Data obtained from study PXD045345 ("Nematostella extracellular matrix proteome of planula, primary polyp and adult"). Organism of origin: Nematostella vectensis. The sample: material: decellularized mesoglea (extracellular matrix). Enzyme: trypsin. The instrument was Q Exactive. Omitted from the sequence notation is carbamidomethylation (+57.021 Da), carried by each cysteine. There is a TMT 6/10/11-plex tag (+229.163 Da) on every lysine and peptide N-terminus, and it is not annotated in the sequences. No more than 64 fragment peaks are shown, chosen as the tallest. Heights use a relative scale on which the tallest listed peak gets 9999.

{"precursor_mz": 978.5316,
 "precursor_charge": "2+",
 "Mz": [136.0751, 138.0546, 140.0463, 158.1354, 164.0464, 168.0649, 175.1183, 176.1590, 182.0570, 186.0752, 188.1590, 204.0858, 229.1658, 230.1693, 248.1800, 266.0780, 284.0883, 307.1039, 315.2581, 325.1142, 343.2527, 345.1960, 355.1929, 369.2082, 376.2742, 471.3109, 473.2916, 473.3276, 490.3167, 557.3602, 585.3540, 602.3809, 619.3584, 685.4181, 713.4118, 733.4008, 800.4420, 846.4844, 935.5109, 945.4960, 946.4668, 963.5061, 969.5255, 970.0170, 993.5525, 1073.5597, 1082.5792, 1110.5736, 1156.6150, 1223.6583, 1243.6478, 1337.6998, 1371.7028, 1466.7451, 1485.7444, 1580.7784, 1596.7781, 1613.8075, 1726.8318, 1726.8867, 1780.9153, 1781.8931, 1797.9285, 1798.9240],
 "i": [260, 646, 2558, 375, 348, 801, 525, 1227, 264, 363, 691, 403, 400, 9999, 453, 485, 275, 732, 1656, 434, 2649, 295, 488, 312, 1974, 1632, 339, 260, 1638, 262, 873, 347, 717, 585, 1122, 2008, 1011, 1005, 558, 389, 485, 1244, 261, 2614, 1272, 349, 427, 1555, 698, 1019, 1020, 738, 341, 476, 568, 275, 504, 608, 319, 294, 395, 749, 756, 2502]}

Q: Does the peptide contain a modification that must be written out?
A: No reportable modification.

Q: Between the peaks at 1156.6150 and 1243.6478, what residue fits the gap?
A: Gap: 87.0328 | Match: serine (S) | Residue mass: 87.0320

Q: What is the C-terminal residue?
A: Residue: lysine (K).

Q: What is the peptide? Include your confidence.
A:
1. IQNQSYFINENK, firm, 99%

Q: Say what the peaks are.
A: intact tag 230.1693, b1+ 343.2527, parent-NH3++ 970.0170, y4+ 733.4008, y1+ 376.2742, a1+ 315.2581, y2+ 490.3167, b2+ 471.3109, b7+ 1110.5736, y6+ 993.5525, b6+ 963.5061, b4+ 713.4118, y8+ 1243.6478, b8+ 1223.6583, b5+ 800.4420, y5+ 846.4844, b3+ 585.3540, b9+ 1337.6998, y3+ 619.3584, y7+ 1156.6150, y11+ 1613.8075, a4+ 685.4181, y10+ 1485.7444, a6+ 935.5109, y11-NH3+ 1596.7781, b10+ 1466.7451, a7+ 1082.5792, b6-H2O+ 945.4960, y9+ 1371.7028, y2-NH3+ 473.2916, b11+ 1580.7784, a3+ 557.3602, parent-H2O++ 969.5255, imm Y 136.0751

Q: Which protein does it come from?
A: Uncharacterized protein (NEMVEDRAFT_v1g239293, A7RM50), residues 109 to 120.

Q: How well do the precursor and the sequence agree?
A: The m/z should be 978.5332 in theory, so the error is -1.6 ppm.

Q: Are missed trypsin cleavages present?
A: None.

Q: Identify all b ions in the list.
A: b1, b2, b3, b4, b5, b6, b7, b8, b9, b10 and b11.